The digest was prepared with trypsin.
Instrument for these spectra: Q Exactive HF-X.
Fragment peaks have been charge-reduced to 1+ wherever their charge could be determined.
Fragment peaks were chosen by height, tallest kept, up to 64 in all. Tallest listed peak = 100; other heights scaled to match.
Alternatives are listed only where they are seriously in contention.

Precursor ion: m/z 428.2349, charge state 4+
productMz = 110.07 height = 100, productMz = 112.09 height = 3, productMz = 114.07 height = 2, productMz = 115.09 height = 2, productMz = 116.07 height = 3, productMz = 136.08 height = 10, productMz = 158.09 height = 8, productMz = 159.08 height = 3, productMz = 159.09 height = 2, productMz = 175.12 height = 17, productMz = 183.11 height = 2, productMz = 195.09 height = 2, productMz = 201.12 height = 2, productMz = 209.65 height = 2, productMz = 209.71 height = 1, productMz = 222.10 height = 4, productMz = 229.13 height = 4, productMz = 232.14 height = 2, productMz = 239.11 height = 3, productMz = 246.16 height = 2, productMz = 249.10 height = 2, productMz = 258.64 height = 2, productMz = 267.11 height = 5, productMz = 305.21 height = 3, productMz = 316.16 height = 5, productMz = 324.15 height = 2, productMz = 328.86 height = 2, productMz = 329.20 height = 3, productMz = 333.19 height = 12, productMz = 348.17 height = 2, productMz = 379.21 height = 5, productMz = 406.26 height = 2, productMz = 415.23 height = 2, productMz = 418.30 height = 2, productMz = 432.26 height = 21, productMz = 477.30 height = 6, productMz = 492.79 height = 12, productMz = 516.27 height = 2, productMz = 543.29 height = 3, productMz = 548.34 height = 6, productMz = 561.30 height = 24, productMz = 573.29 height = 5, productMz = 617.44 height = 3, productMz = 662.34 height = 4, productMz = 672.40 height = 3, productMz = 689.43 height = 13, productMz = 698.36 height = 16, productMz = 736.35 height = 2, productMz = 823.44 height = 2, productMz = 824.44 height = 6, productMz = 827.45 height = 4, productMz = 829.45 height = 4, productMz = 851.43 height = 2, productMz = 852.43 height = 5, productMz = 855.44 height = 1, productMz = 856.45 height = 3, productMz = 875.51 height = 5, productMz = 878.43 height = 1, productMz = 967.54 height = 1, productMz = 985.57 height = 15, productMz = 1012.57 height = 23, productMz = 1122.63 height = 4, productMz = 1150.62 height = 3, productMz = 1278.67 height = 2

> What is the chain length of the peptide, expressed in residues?
Number of residues: 11.

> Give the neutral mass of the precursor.
Take the m/z, subtract 1.00728, multiply what remains by 4, and you get 1708.910 Da.

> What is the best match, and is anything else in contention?
[TMTpro]-LRDWHHEVSAR, probability 99%

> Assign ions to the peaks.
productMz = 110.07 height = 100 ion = H immonium, productMz = 112.09 height = 3 ion = R-17 immonium, productMz = 114.07 height = 2 ion = none, productMz = 115.09 height = 2 ion = none, productMz = 116.07 height = 3 ion = none, productMz = 136.08 height = 10 ion = none, productMz = 158.09 height = 8 ion = y1-17, productMz = 159.08 height = 3 ion = int(SA), productMz = 159.09 height = 2 ion = W immonium, productMz = 175.12 height = 17 ion = y1, productMz = 183.11 height = 2 ion = none, productMz = 195.09 height = 2 ion = none, productMz = 201.12 height = 2 ion = none, productMz = 209.65 height = 2 ion = none, productMz = 209.71 height = 1 ion = none, productMz = 222.10 height = 4 ion = none, productMz = 229.13 height = 4 ion = y2-17, productMz = 232.14 height = 2 ion = none, productMz = 239.11 height = 3 ion = int(HE-28), productMz = 246.16 height = 2 ion = y2, productMz = 249.10 height = 2 ion = int(HE-18), productMz = 258.64 height = 2 ion = none, productMz = 267.11 height = 5 ion = int(HE), productMz = 305.21 height = 3 ion = cleaved tag, productMz = 316.16 height = 5 ion = y3-17, productMz = 324.15 height = 2 ion = int(WH), productMz = 328.86 height = 2 ion = none, productMz = 329.20 height = 3 ion = none, productMz = 333.19 height = 12 ion = y3, productMz = 348.17 height = 2 ion = none, productMz = 379.21 height = 5 ion = none, productMz = 406.26 height = 2 ion = none, productMz = 415.23 height = 2 ion = y4-17, productMz = 418.30 height = 2 ion = b1, productMz = 432.26 height = 21 ion = y4, productMz = 477.30 height = 6 ion = none, productMz = 492.79 height = 12 ion = none, productMz = 516.27 height = 2 ion = none, productMz = 543.29 height = 3 ion = y5-18, productMz = 548.34 height = 6 ion = none, productMz = 561.30 height = 24 ion = y5, productMz = 573.29 height = 5 ion = none, productMz = 617.44 height = 3 ion = none, productMz = 662.34 height = 4 ion = none, productMz = 672.40 height = 3 ion = b3-17, productMz = 689.43 height = 13 ion = b3, productMz = 698.36 height = 16 ion = y6, productMz = 736.35 height = 2 ion = none, productMz = 823.44 height = 2 ion = none, productMz = 824.44 height = 6 ion = none, productMz = 827.45 height = 4 ion = none, productMz = 829.45 height = 4 ion = none, productMz = 851.43 height = 2 ion = none, productMz = 852.43 height = 5 ion = none, productMz = 855.44 height = 1 ion = none, productMz = 856.45 height = 3 ion = none, productMz = 875.51 height = 5 ion = b4, productMz = 878.43 height = 1 ion = none, productMz = 967.54 height = 1 ion = none, productMz = 985.57 height = 15 ion = none, productMz = 1012.57 height = 23 ion = b5, productMz = 1122.63 height = 4 ion = none, productMz = 1150.62 height = 3 ion = none, productMz = 1278.67 height = 2 ion = b7

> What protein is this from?
Isoform 2 of PDZ and LIM domain protein 5 (PDLIM5, Q96HC4-2), residues 219 to 229 (not unique: other genes encoding it, 1).